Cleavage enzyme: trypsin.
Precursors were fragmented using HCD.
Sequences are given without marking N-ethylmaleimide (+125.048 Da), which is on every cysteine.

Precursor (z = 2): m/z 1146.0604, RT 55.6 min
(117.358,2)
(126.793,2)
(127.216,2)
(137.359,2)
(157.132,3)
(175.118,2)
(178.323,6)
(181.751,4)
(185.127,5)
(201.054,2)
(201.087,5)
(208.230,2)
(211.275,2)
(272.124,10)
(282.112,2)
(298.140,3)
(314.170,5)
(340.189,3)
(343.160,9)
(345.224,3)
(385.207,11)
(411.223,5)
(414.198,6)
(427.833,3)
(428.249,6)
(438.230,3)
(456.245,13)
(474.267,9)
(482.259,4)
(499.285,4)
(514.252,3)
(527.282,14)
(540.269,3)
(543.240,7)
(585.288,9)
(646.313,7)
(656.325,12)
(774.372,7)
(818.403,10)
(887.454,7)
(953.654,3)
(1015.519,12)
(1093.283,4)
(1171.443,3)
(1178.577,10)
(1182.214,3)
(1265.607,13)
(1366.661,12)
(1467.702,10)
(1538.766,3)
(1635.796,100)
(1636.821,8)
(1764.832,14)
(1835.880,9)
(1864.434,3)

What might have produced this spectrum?
LAEAAAEPATTSYGALQGDEGLR
Assignment confidence: 99%

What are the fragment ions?
a_2 157.132, y_1 175.118, b_2 185.127, int AE 201.087, int AEA 272.124, int AEP 298.140, b_3 314.170, int AEAA 343.160, y_3 345.224, b_4 385.207, int LQGD 414.198, a_5 428.249, b_5-H2O 438.230, b_5 456.245, y_4 474.267, a_6 499.285, b_6 527.282, y_6 646.313, b_7 656.325, y_7 774.372, y_16^2 818.403, y_8 887.454, y_10 1015.519, y_11 1178.577, y_12 1265.607, y_13 1366.661, y_14 1467.702, y_16 1635.796, y_17 1764.832, y_18 1835.880

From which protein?
Pyridoxal phosphate-dependent transferase (FGENESH: predicted gene_5.154, A0A0K3CCW2, Rhodotorula toruloides), residues 57 to 79.

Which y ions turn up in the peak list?
y1, y3, y4, y6, y7, y8, y10, y11, y12, y13, y14, y16, y17 and y18.

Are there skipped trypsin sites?
The peptide contains none.